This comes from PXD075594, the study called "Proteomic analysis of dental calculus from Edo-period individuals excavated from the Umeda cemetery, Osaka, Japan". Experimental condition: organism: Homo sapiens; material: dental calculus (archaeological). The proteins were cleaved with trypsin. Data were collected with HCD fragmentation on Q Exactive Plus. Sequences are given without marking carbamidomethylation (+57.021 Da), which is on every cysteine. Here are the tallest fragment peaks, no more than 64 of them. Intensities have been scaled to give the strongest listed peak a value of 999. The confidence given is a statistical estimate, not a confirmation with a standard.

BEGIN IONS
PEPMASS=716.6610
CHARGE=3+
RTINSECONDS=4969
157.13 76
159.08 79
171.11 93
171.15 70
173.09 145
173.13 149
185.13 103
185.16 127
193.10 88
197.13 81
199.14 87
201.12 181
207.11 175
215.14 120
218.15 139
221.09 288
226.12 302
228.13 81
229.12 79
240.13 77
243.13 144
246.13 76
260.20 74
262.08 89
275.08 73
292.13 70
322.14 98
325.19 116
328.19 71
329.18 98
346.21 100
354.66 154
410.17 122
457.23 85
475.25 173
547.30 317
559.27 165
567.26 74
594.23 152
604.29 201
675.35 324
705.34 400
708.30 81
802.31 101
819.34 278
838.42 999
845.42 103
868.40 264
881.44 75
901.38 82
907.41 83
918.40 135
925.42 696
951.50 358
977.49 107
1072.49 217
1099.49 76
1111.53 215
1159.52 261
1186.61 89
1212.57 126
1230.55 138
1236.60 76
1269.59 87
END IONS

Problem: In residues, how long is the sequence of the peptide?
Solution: The peptide has 19 residues.

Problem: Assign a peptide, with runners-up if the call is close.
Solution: ATFCNPQVASFGYTEEQAK
Est. probability: 99%

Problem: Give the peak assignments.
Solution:
y2: 218.15
y3: 346.21
y4: 475.25
y5: 604.29
y6: 705.34
y7: 868.40
y8: 925.42
y9: 1072.49
y10: 1159.52
y11: 1230.55
b2: 173.09
b5: 594.23
b7: 819.34
b8: 918.40
y2-17: 201.12
y3-17: 329.18
y4-18: 457.23
y8-18: 907.41
b7-17: 802.31
b8-17: 901.38
internal SFG: 292.13
internal GYT: 322.14
internal PQV: 325.19